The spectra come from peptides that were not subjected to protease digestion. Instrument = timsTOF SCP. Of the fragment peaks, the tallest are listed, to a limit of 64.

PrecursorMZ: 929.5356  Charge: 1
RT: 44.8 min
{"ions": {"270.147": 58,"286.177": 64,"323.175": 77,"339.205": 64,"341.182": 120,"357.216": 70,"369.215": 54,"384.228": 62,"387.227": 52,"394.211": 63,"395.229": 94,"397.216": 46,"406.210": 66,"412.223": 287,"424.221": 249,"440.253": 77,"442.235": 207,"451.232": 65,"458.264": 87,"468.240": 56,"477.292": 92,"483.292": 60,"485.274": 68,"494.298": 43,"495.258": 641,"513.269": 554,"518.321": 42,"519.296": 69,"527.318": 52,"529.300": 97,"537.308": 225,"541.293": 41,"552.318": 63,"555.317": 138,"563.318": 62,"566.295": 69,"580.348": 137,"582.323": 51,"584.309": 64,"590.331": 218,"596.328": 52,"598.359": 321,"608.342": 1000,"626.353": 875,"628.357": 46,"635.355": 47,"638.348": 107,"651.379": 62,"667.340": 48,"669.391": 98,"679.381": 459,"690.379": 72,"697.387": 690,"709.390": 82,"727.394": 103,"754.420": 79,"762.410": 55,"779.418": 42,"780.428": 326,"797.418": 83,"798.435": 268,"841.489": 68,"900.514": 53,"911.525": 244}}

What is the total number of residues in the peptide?
Peptide length = 10 residues.

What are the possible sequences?
APATATIATL, probability 0.99

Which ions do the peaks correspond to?
y5 (518.321); b4 (341.182); b5 (412.223); b6 (513.269); b7 (626.353); b8 (697.387); b9 (798.435); y3-H2O (286.177); b5-H2O (394.211); b6-H2O (495.258); b7-H2O (608.342); b8-H2O (679.381); b9-H2O (780.428); a5 (384.228); a6 (485.274); a7 (598.359); a8 (669.391); precursor-H2O (911.525); internal PAT (270.147); internal ATIA (357.216); internal TATI (387.227); internal PATAT (442.235); internal PATATI (555.317)

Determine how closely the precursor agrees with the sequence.
The calculated m/z equals 929.5302; accordingly, the error equals +5.8 ppm.

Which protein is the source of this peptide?
RNA-binding protein 47 (RBM47, A0AV96), residues 546 to 555.

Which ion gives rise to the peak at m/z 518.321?
What appears at m/z 518.321 is y5, namely the last 5 residues (TIATL), charge 1+.

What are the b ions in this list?
b4, b5, b6, b7, b8 and b9.